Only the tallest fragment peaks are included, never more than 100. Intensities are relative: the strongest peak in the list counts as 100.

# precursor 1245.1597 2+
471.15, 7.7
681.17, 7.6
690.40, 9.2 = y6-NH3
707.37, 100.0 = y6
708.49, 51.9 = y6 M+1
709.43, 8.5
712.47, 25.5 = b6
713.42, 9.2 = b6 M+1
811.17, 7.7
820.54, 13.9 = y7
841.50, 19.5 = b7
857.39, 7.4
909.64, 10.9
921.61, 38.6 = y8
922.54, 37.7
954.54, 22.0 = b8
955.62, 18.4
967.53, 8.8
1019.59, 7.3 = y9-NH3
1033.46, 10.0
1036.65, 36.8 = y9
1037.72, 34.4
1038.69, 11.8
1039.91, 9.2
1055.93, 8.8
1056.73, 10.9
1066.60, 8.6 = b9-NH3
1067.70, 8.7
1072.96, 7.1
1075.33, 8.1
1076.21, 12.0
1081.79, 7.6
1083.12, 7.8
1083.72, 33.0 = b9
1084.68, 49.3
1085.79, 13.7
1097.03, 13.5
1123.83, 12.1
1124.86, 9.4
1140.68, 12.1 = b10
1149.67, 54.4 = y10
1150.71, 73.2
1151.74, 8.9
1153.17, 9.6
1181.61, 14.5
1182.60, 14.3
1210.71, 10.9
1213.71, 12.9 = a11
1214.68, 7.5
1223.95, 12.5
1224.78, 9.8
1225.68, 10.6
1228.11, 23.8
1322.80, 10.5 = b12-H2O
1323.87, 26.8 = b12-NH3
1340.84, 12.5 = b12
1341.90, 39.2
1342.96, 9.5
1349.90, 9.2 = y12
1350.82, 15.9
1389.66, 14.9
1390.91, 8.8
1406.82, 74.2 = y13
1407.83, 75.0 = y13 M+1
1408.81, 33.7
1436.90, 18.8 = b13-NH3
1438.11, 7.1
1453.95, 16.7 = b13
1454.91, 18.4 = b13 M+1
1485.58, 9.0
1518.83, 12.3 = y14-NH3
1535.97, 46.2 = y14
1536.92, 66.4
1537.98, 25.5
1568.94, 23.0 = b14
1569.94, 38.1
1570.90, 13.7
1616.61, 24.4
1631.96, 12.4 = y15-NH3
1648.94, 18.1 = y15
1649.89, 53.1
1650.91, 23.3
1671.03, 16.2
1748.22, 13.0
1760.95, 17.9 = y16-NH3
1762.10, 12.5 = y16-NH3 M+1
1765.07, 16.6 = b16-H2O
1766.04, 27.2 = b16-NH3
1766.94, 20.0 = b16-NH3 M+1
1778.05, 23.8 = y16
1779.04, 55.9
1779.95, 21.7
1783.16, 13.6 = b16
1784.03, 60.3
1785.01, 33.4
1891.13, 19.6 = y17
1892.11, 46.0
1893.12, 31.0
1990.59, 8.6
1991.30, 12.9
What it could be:
  [+57.0215]-AKQDVIELEGTVLDTLPNAMFK | very low
  AK[+57.0215]QDVIELEGTVLDTLPNAMFK | very low
  AKQD[+57.0215]VIELEGTVLDTLPNAMFK | very low
The peaks do not settle the modification site.
Neutral mass: 2488.305 Da

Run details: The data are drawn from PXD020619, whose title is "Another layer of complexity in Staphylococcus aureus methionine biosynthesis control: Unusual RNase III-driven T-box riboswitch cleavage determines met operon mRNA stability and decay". In terms of species, the sample is from Staphylococcus aureus subsp. aureus str. Newman. Conditions of this sample: strain: Newman; material: cells; medium: chemically defined medium without methionine; treatment: methionine addition after methionine deprivation; dose: 10 mM methionine; time: 60 min after methionine addition; method: Orbitrap Elite, label-free. Enzyme: trypsin. For these spectra the fragmentation method was CID. Fragment masses are of low resolution, good to about 0.5 m/z.